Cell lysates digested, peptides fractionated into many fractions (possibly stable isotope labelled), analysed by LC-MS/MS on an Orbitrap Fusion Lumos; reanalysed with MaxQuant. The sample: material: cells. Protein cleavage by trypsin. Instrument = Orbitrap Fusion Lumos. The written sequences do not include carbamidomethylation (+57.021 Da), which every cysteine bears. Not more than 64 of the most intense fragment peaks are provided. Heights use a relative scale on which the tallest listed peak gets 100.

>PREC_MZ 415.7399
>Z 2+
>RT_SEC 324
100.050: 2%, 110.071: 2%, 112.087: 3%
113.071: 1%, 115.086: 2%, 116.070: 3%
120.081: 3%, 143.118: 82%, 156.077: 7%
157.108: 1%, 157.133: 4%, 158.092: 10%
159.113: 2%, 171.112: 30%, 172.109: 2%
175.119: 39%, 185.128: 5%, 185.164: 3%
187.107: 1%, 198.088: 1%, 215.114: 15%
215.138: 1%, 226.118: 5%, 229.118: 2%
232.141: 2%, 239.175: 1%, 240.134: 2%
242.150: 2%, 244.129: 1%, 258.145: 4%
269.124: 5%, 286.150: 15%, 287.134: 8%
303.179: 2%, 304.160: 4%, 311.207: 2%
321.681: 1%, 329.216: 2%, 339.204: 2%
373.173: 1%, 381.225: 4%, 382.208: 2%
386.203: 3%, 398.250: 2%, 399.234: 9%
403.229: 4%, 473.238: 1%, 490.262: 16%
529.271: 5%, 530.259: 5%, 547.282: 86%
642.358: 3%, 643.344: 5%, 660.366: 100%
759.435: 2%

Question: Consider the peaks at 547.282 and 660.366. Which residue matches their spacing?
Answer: Gap: 113.084 | Match: leucine or isoleucine (L/I) | Residue mass: 113.084

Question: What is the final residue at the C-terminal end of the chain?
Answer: R = arginine.

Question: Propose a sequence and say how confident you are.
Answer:
- AVLGSVER (confidence 0.99)

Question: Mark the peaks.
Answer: immonium R-NH3 = 112.09, a2 = 143.12, y1-H2O = 157.11, y1-NH3 = 158.09, internal SV-CO = 159.11, b2 = 171.11, y1 = 175.12, internal SV = 187.11, internal GSV-H2O = 226.12, internal VE = 229.12, internal LGS-H2O = 240.13, internal GSV = 244.13, internal LGS = 258.15, y2-H2O = 286.15, y2-NH3 = 287.13, y2 = 304.16, y6-H2O²⁺ = 321.68, internal GSVE = 373.17, y3-NH3 = 386.20, y3 = 403.23, y4-NH3 = 473.24, y4 = 490.26, y5-H2O = 529.27, y5-NH3 = 530.26, y5 = 547.28, y6-H2O = 642.36, y6-NH3 = 643.34, y6 = 660.37, y7 = 759.44

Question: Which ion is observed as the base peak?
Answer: At m/z 660.366: y6, corresponding to the last 6 residues (LGSVER), charge 1+.